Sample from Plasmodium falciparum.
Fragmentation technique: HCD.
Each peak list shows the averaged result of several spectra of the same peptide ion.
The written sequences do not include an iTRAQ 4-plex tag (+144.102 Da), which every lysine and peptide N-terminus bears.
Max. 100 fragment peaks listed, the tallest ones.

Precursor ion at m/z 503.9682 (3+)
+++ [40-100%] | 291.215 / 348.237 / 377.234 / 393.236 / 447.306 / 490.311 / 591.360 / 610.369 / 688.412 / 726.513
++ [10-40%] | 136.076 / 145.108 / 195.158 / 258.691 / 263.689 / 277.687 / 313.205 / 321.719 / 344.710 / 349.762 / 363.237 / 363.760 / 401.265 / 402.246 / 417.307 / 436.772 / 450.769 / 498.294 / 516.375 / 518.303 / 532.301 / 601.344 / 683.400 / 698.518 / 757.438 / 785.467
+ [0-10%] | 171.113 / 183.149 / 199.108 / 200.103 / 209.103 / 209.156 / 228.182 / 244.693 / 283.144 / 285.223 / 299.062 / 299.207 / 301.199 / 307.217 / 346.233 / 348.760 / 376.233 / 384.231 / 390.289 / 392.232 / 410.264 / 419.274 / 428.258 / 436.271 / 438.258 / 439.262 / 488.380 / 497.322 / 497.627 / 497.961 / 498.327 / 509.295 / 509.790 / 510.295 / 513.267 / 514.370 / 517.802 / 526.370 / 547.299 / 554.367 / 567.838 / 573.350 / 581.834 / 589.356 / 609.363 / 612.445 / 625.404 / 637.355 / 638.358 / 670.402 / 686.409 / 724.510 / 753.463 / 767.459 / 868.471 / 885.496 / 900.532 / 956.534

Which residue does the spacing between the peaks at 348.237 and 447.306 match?
Delta = 99.069; match: valine (V) (residue mass 99.068).

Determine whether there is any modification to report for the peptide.
Negative.

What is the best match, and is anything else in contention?
KHAQFYVGK
Assignment confidence: very strong, 99%

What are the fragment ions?
y2 = 348.237 | b4++ = 377.234 | y3 = 447.306 | y4 = 610.369 | y1 = 291.215 | b5++ = 450.769 | y5 = 757.438 | b3++ = 313.205 | intact tag = 145.108 | b6++ = 532.301 | precursor-NH3+++ = 498.294 | b2++ = 277.687 | imm Y = 136.076 | b8-H2O++ = 601.344 | b1 = 417.307 | b3 = 625.404 | b4 = 753.463 | b2 = 554.367 | y6-NH3 = 868.471 | b1++ = 209.156 | y6 = 885.496 | precursor-H2O+++ = 497.961 | AQ internal = 200.103 | b7++ = 581.834 | a2 = 526.370 | HA internal = 209.103 | y8++ = 547.299 | b5 = 900.532 | y7 = 956.534

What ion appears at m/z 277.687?
The ion at m/z 277.687 is b2++, corresponding to the first 2 residues (KH), charge 2+.

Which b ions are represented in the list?
b1, b2, b3, b4, b5, b6 and b7.

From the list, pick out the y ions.
y1, y2, y3, y4, y5, y6, y7 and y8.